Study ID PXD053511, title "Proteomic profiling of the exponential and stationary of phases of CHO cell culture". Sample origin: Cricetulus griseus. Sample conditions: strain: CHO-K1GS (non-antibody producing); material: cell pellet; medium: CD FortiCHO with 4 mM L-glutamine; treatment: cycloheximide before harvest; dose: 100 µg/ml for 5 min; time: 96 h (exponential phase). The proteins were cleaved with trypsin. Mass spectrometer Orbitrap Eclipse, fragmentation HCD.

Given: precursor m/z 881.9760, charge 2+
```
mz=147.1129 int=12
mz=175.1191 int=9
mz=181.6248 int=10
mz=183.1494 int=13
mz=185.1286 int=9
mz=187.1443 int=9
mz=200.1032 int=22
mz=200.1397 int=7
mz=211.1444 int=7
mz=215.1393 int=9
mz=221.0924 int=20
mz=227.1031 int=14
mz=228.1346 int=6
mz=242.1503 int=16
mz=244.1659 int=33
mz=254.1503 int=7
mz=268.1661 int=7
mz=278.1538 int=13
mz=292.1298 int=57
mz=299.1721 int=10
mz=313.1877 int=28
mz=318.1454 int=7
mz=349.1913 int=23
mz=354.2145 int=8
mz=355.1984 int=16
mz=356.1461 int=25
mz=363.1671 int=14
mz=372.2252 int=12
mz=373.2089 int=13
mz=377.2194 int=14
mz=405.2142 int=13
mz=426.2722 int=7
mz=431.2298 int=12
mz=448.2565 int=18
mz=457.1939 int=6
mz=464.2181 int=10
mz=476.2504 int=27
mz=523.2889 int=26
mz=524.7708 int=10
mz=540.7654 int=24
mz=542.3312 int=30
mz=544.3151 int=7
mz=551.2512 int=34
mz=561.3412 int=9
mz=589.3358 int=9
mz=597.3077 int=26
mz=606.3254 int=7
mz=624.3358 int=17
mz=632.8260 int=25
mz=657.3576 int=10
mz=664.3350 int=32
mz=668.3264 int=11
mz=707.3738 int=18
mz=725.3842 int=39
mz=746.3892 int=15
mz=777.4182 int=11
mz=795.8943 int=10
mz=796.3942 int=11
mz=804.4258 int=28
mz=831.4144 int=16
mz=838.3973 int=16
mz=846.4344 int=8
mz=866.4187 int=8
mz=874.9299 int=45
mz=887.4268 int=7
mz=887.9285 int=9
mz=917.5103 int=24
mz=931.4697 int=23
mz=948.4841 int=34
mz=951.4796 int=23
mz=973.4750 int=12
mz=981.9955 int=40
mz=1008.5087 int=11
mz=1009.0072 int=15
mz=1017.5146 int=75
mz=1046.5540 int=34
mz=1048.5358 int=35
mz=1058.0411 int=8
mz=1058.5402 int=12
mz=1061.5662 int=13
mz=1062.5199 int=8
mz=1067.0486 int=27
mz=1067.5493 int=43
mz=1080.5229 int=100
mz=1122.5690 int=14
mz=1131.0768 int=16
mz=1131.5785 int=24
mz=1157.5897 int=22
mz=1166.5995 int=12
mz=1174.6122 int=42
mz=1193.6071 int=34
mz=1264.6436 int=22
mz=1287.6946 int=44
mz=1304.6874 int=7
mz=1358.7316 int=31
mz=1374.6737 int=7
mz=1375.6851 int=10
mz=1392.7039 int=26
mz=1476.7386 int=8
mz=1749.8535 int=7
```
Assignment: YGALALQEIFDGIQPK (near certain)
Modifications: none
Error: +4.1 ppm
Matched intensity: 30%
Bonds covered: 13 of 15
Source protein: Exportin-2 (Cse1l, G3HES3)
Protein positions: 801-816
Species: Cricetulus griseus
Measured neutral mass: 1761.937 Da
Residues whose order the peaks leave open: Y1-G2, G12-I13
Fragment matches: y1 (147.1129); y2 (244.1659); y3 (372.2252); y5 (542.3312); y6 (657.3576); y7 (804.4258); y8 (917.5103); y9 (1046.5540); y10 (1174.6122); y11 (1287.6946); y12 (1358.7316); b2 (221.0924); b3 (292.1298); b4 (405.2142); b5 (476.2504); b6 (589.3358); b8 (846.4344); y3-H2O (354.2145); y3-NH3 (355.1984); y10-NH3 (1157.5897); a4 (377.2194); a5 (448.2565); a6 (561.3412); GAL internal (242.1503); GIQ internal (299.1721); ALQ internal (313.1877); LALQ internal (426.2722)